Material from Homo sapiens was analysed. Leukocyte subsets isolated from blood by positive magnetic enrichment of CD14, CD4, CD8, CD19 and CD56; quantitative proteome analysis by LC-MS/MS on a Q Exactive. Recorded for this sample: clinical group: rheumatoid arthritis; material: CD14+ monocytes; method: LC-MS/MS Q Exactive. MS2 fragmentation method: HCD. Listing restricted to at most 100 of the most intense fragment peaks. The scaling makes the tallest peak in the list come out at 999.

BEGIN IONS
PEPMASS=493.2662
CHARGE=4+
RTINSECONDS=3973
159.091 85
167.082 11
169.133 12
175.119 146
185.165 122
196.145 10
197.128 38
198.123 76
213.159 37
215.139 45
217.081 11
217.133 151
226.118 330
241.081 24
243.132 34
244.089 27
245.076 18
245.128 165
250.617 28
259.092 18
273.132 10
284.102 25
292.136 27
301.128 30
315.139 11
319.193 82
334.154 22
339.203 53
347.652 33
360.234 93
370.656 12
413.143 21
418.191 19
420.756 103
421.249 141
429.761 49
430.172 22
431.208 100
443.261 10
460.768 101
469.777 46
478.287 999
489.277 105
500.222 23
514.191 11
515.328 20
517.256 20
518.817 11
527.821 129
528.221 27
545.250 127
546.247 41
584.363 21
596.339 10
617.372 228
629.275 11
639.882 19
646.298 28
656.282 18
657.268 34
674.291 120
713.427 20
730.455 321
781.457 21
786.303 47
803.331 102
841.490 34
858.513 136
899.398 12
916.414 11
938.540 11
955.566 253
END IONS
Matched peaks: 175.119 is y1 +R; 360.234 is y3 +GK; 489.277 is y4 +E; 617.372 is y5 +K; 730.455 is y6 +I; 858.513 is y7 +Q; 429.761 is y7++; 955.566 is y8 +P; 478.287 is y8++; 319.193 is y8+++; 527.821 is y9++ +V; 584.363 is y10++ +I; 245.128 is b2 +PF; 431.208 is b3 +W; 545.250 is b4 +N; 674.291 is b5 +E; 803.331 is b6 +E; 916.414 is b7 +I; 713.427 is y6-NH3; 841.490 is y7-NH3; 420.756 is y7-H2O++; 421.249 is y7-NH3++; 938.540 is y8-NH3; 469.777 is y8-NH3++; 518.817 is y9-H2O++; 639.882 is y11-H2O++; 528.221 is b4-NH3; 656.282 is b5-H2O; 657.268 is b5-NH3; 786.303 is b6-NH3; 899.398 is b7-NH3; 217.133 is a2; 517.256 is a4; 646.298 is a5; 169.133 is int. VP-CO; 185.165 is int. IV-CO; 197.128 is int. VP; 198.123 is int. PQ-CO; 213.159 is int. IV; 215.139 is int. EI-CO; 226.118 is int. PQ; 241.081 is int. EE-H2O; 243.132 is int. EI; 259.092 is int. EE; 273.132 is int. WN-CO; 301.128 is int. WN; 334.154 is int. FW; 339.203 is int. PQI; 430.172 is int. WNE; 443.261 is int. KEGK; 596.339 is int. PQIKE; 159.091 is imm W
Candidates, best first: {"PFWNEEIVPQIKEGKR": "near certain"}
Modified residues: none
Chemical formula: C91H140N24O25
Share of listed intensity explained: 91%
Observed mass: 1969.036 Da